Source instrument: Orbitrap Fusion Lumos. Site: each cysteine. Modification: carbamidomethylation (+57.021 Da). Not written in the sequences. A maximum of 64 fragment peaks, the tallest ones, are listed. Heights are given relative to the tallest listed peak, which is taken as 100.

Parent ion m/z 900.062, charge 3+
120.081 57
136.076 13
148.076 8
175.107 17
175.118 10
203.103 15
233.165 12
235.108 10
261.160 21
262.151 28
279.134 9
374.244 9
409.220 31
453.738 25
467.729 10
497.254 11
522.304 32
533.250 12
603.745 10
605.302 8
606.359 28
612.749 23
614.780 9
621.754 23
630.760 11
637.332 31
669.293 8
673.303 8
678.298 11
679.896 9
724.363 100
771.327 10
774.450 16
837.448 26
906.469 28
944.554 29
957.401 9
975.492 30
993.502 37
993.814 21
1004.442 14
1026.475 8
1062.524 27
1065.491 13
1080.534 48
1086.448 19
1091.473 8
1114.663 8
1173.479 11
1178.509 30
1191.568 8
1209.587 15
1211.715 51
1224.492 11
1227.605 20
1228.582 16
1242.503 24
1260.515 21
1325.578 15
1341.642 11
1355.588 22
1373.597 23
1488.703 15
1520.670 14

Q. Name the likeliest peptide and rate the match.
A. TTTNDTHWESSLFSSS(ph)LSDLFSR (prob. 98%)

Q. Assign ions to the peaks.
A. 175.12: y(1); 262.15: y(2); 409.22: y(3); 522.30: y(4); 637.33: y(5); 724.36: y(6); 837.45: y(7); 1004.44: y(8); 1091.47: y(9); 1178.51: y(10); 1325.58: y(11); 203.10: b(2); 771.33: b(7); 957.40: b(8); 1086.45: b(9); 1173.48: b(10); 1260.52: b(11); 630.76: b(11)^2; 1373.60: b(12); 1520.67: b(13); 906.47: y(8)-98; 453.74: y(8)-98^2; 993.50: y(9)-98; 497.25: y(9)-98^2; 1080.53: y(10)-98; 1227.61: y(11)-98; 1242.50: b(11)-18; 621.75: b(11)-18^2; 1355.59: b(12)-18; 678.30: b(12)-18^2; 175.11: a(2); 233.17: int. LF-28; 235.11: int. FS; 261.16: int. LF; 120.08: imm. F

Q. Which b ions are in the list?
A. b2, b7, b8, b9, b10, b11, b12 and b13.

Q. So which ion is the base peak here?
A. You are looking at y(6) at m/z 724.363, which corresponds to the last 6 residues (SDLFSR), charge 1+.

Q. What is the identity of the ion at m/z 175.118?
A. Peak at m/z 175.118, assigned y(1): the last residue (R), charge 1+.